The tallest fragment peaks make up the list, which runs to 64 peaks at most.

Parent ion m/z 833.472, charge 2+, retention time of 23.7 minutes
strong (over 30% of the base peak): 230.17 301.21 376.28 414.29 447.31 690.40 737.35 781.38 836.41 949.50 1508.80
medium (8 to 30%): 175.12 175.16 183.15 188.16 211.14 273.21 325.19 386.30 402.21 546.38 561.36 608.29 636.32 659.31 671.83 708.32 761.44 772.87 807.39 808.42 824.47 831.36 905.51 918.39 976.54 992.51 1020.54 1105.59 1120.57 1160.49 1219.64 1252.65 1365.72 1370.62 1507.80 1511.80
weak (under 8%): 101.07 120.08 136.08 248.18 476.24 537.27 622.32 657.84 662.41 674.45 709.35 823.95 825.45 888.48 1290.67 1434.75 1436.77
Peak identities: [(376.28, "y1"), (447.31, "y2"), (546.38, "y3"), (674.45, "y4"), (905.51, "y6"), (976.54, "y7"), (1105.59, "y8"), (1252.65, "y9"), (1365.72, "y10"), (301.21, "b1"), (414.29, "b2"), (561.36, "b3"), (690.40, "b4"), (761.44, "b5"), (992.51, "b7"), (1120.57, "b8"), (1219.64, "b9"), (1290.67, "b10"), (888.48, "y6-NH3"), (273.21, "a1"), (386.30, "a2"), (662.41, "a4"), (824.47, "parent-H2O(2+)"), (101.07, "imm(Q)"), (120.08, "imm(F)"), (230.17, "tag ion")]
Match: [+229.1629]-AIFEAAC[+57.0215]QVAK[+229.1629] (confidence 99%)
Modified residues: a TMT 6/10/11-plex tag on the N-terminus, carbamidomethylation on C7 and a TMT 6/10/11-plex tag on K11
Calculated monoisotopic mass: 1664.9326 Da
Intensity explained: 47%
Cleavages seen: 9 of 10
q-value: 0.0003
Observed mass: 1664.929 Da

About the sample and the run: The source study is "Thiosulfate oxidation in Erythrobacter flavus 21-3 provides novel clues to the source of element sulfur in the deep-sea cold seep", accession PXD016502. Sample origin: Qipengyuania flava. The study asks how the cold-seep bacterium Erythrobacter flavus 21-3, which lacks the Sox complex, oxidises thiosulfate and makes zero-valent sulfur. TMT proteomics compared cells grown in 2216E medium with or without 40 mM thiosulfate, harvested at 18 h and 36 h, in three biological replicates. Candidate genes were then tested with knockout mutants. Conditions of this sample: strain: 21-3; genome: CP032228; material: cells; genotype: wild type; medium: 2216E marine broth in artificial seawater. Digestion enzyme: trypsin. Acquisition details: instrument Q Exactive Plus, fragmentation HCD.